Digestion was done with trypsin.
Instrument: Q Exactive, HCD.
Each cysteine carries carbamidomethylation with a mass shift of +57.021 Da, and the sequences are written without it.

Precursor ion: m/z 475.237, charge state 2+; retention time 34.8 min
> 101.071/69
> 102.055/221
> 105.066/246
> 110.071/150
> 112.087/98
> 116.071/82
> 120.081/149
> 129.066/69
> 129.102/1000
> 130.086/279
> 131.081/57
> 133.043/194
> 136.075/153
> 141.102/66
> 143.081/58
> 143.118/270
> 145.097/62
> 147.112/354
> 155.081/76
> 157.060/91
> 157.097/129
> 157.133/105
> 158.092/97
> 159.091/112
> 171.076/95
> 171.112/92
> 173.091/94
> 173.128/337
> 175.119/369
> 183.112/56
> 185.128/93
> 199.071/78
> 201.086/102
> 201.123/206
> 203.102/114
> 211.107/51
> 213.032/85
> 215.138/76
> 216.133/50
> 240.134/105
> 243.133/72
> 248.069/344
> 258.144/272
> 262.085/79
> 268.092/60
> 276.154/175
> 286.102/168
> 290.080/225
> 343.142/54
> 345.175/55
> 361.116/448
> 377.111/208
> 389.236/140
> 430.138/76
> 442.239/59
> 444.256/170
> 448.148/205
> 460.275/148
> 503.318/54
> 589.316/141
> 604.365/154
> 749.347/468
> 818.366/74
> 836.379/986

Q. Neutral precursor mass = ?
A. 948.459 Da, from (m/z − 1.00728) × 2.

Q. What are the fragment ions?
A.
ion	m/z
y1-H2O	129.102
y7	836.379
y6	749.347
int(CEA)	361.116
y1	147.112
a2	173.128
y1-NH3	130.086
y2-H2O	258.144
immonium E	102.055
int(SCE)	377.111
b2	201.123
int(SCEA)	448.148
immonium C(cam)	133.043
y2	276.154
y4	460.275
y5	589.316
y3	389.236
y7-H2O	818.366
b2-H2O	183.112
b3-H2O	343.142

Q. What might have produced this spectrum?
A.
* ISCEALEK (99%)

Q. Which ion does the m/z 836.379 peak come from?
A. The signal at m/z 836.379 corresponds to y7, namely the last 7 residues (SCEALEK), charge 1+.

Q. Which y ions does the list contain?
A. y1, y2, y3, y4, y5, y6 and y7.